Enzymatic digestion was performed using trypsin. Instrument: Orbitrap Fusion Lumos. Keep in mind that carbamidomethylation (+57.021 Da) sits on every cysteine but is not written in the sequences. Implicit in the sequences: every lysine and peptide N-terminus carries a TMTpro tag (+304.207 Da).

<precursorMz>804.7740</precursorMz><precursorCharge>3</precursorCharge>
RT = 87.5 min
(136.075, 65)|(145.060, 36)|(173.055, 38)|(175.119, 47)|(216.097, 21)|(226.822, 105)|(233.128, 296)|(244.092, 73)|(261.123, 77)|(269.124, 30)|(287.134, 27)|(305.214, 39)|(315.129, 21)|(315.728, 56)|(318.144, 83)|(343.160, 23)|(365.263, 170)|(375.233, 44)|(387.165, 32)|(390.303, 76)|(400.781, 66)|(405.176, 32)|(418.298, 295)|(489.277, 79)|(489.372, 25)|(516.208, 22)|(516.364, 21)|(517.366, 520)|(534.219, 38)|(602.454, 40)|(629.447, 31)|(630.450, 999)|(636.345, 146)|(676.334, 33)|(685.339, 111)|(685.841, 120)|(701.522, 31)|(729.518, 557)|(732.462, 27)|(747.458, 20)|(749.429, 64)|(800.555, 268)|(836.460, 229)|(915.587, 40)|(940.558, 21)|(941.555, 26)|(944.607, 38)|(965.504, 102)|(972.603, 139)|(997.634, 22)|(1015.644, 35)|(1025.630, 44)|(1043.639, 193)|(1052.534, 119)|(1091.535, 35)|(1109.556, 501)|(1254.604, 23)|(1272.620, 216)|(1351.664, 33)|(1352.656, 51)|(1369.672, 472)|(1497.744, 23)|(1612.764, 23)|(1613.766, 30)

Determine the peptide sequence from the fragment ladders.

The precursor ion at m/z 804.7740 carries charge 3+, so its neutral mass is 2411.300 Da.

Series: y; read from: C-terminus; start: water plus a proton (19.018):
y1 175.119: +156.101 = R
y3 375.233: +200.114 = a gap that may be L/I + S, or T + V (this step gives no order)
y4 489.277: +114.044 = N
y5 636.345: +147.068 = F
y6 749.429: +113.084 = L/I
y7 836.460: +87.031 = S
y8 965.504: +129.044 = E
y9 1052.534: +87.030 = S
y10 1109.556: +57.022 = G
y11 1272.620: +163.064 = Y
y12 1369.672: +97.052 = P
y? 1497.744: +128.072 = a gap that may be Q, or A + G (this step gives no order)
y? 1612.764: +115.020 = perhaps D
Spacing between the final y ion and MH+: 799.54 = a stretch that the mass alone does not identify

b ions in order from the N-terminus, measured from a proton (1.007):
b1 418.298: +417.291 = L/I with the terminal +304.21
b2 517.366: +99.068 = V
b3 630.450: +113.084 = L/I
b4 729.518: +99.068 = V
b5 800.555: +71.037 = A
b6 915.587: +115.032 = perhaps D
b7 972.603: +57.016 = G
b8 1043.639: +71.036 = A

These singly charged ions give only part of the sequence: LVLVA[115.032]GAPYGSESLFN[200.114]R. Read L as L or I.

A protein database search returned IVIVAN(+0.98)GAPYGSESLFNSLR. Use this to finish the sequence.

Gap 115.032 -> N(+0.98) (115.027)
Gap 200.114 -> SL (200.116)
Its calculated mass is 2411.302 Da, and the precursor gives 2411.300.

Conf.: confident, 99%
Peak annotations: y1 = 175.119, y3 = 375.233, y4 = 489.277, y5 = 636.345, y6 = 749.429, y7 = 836.460, y8 = 965.504, y9 = 1052.534, y10 = 1109.556, y11 = 1272.620, y12 = 1369.672, y12^2 = 685.339, y14 = 1497.744, y15 = 1612.764, b1 = 418.298, b2 = 517.366, b3 = 630.450, b4 = 729.518, b5 = 800.555, b6 = 915.587, b7 = 972.603, b8 = 1043.639, y11-H2O = 1254.604, y12-H2O = 1351.664, y12-NH3 = 1352.656, y12-H2O^2 = 676.334, b8-H2O = 1025.630, a1 = 390.303, a2 = 489.372, a3 = 602.454, a4 = 701.522, a7 = 944.607, a8 = 1015.644, int(GS) = 145.060, int(N(+0.98)G) = 173.055, int(PY-CO) = 233.128, int(AN(+0.98)G) = 244.092, int(PY) = 261.123, int(AN(+0.98)GA) = 315.129, int(PYG) = 318.144, int(VAN(+0.98)G) = 343.160, int(PYGS) = 405.176, int(PYGSE) = 534.219, immonium Y = 136.075, cleaved tag = 305.214, y12^2 M+1 = 685.841, y15 M+1 = 1613.766